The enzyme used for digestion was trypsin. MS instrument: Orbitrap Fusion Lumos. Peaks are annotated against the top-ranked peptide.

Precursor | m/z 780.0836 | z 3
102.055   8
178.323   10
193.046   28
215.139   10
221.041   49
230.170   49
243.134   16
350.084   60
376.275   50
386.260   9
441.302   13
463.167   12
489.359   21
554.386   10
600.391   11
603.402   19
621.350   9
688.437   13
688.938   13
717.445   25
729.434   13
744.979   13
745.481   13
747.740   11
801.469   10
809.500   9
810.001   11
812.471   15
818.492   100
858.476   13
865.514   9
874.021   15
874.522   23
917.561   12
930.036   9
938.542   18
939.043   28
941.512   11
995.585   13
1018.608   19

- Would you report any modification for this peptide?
  Yes, the following: methylthio (MMTS) blocking on C1, a TMT 6/10/11-plex tag on K9 and a TMT 6/10/11-plex tag on K16.

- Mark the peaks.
  376.275 y1 +K(+229.16) | 489.359 y2 +L | 603.402 y3 +N | 717.445 y4 +N | 818.492 y5 +T | 917.561 y6 +V | 1018.608 y7 +T | 688.437 y8++ +K(+229.16) | 744.979 y9++ +L | 809.500 y10++ +E | 874.021 y11++ +E | 938.542 y12++ +E | 221.041 b2 +C(+45.99)A | 350.084 b3 +E | 463.167 b4 +L | 801.469 y5-NH3 | 865.514 y11-NH3++ | 930.036 y12-NH3++ | 193.046 a2 | 215.139 internal-EL-CO | 243.134 internal-EL | 600.391 internal-ELK(+229.16) | 729.434 internal-EELK(+229.16) | 102.055 imm E | 230.170 cleaved tag | 688.938 y8++ iso1 | 745.481 y9++ iso1 | 810.001 y10++ iso1 | 874.522 y11++ iso1 | 939.043 y12++ iso1

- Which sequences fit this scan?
  C(+45.99)AELEEELK(+229.16)TVTNNLK(+229.16) 0.99

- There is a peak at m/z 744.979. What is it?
  m/z 744.979 is identified as y9++, representing the last 9 residues (LKTVTNNLK), charge 2+.

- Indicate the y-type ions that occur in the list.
  y1, y2, y3, y4, y5, y6, y7, y8, y9, y10, y11 and y12.

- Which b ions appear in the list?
  b2, b3 and b4.